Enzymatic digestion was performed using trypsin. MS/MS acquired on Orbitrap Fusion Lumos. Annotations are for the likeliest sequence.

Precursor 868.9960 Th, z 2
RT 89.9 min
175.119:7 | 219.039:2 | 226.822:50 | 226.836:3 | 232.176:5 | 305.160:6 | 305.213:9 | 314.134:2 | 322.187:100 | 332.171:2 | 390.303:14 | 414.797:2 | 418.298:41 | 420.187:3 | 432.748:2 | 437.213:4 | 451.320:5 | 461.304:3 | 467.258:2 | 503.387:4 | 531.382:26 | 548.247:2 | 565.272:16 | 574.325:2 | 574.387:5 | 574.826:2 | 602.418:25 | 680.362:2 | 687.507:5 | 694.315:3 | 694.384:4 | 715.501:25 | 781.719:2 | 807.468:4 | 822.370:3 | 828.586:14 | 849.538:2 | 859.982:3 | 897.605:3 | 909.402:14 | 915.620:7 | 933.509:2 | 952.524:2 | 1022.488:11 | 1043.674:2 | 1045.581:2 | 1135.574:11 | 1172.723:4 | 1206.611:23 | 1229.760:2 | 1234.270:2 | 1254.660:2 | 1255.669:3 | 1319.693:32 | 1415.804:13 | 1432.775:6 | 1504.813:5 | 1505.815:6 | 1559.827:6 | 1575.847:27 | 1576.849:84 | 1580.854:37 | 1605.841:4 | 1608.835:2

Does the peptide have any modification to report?
Yes, modified as follows: a TMTpro tag on the N-terminus.

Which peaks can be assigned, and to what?
175.12 y1; 305.16 y2-NH3; 305.21 whole tag; 322.19 y2; 390.30 a1; 418.30 b1; 420.19 y3-NH3; 437.21 y3; 503.39 a2; 531.38 b2; 548.25 y5-NH3; 565.27 y5; 602.42 b3; 687.51 a4; 694.32 y6; 715.50 b4; 822.37 y7; 828.59 b5; 859.98 parent-H2O^2; 897.61 b6-H2O; 909.40 y8; 915.62 b6; 1022.49 y9; 1043.67 b7; 1135.57 y10; 1172.72 b8; 1206.61 y11; 1319.69 y12; 1415.80 b11

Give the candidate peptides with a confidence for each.
#1 (tmtpro)-LIALLSQEGADFR [high, 99%]

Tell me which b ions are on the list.
b1, b2, b3, b4, b5, b6, b7, b8 and b11.